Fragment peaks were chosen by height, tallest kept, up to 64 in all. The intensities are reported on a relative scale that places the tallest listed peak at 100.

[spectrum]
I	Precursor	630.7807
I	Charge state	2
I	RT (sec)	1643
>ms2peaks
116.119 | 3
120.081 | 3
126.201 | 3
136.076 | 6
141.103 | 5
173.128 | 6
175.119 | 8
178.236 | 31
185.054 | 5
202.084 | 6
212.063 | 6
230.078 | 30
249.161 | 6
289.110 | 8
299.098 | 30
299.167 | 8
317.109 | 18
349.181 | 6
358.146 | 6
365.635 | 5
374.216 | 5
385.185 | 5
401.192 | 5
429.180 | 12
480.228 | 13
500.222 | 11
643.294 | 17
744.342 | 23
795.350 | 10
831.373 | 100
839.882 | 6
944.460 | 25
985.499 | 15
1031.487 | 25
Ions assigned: {"y1 +R": 175.119, "y3 +SS": 349.181, "y4 +M": 480.228, "y5 +Y": 643.294, "y6 +T": 744.342, "y7 +S": 831.373, "y8 +L": 944.460, "y9 +S": 1031.487, "b2 +DN": 230.078, "b3 +S": 317.109, "b2-H2O": 212.063, "b3-H2O": 299.098, "a2": 202.084, "a3": 289.110, "imm(Y)": 136.076}
Plausible peptides: {"DNSLSTYMSSR": "99%"}
Mods: none; Mass error: +1.3 ppm; Matched intensity: 68%; Cleavages seen: 8 of 10; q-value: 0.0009; Neutral mass: 1259.547 Da; Order not fixed by the main ion series: D1-N2

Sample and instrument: Material from Pyropia haitanensis was analysed. Conditions of this sample: material: thalli; treatment: hydrated (control). Proteolysis was carried out with trypsin. Note that the data were acquired on Orbitrap Fusion Lumos with HCD fragmentation.